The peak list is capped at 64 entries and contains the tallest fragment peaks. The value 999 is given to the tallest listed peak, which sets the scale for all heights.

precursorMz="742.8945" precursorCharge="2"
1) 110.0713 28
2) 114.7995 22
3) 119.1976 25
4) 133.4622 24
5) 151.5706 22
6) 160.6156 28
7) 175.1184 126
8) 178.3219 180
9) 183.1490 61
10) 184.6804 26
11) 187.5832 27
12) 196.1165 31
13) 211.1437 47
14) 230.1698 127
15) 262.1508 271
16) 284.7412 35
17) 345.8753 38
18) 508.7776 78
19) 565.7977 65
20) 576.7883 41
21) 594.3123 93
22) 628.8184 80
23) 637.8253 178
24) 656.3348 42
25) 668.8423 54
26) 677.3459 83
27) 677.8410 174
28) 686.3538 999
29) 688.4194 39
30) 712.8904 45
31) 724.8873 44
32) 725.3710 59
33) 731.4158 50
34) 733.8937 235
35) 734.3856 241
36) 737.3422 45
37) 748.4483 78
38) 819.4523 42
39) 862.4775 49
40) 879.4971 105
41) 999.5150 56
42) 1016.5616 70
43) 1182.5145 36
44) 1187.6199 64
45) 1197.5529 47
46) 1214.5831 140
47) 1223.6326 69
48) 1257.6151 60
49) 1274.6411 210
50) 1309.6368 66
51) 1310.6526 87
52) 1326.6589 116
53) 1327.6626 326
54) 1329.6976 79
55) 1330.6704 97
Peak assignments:
mz,ion
175.1184,y(1)+ +R
262.1508,y(2)+ +S
748.4483,y(4)+ +K(+229.16)E
879.4971,y(5)+ +M
1016.5616,y(6)+ +H
508.7776,y(6)++
565.7977,y(7)++ +N
1187.6199,y(8)+ +G
594.3123,y(8)++
1274.6411,y(9)+ +S
637.8253,y(9)++
686.3538,y(10)++ +P
211.1437,b(2)+ +LP
737.3422,b(7)+
1223.6326,b(9)+ +K(+229.16)E
1310.6526,b(10)+ +S
731.4158,y(4)-NH3+
862.4775,y(5)-NH3+
999.5150,y(6)-NH3+
1257.6151,y(9)-NH3+
628.8184,y(9)-H2O++
677.3459,y(10)-H2O++
677.8410,y(10)-NH3++
183.1490,a(2)+
733.8937,prec-H2O++
734.3856,prec-NH3++
110.0713,immonium H
230.1698,cleaved tag
What it could be:
1) LPSGNHMK(+229.16)ESR (confident, 99%)
Calculated mass: 1483.7768 Da; Intensity explained: 69%; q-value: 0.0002; Precursor neutral mass: 1483.774 Da; Stretches of unproven order: K8-E9

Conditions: Species sampled: Homo sapiens. Experimental condition: material: cultured cells. Cleaved with trypsin. Mass spectrometer Orbitrap Fusion Lumos, fragmentation HCD.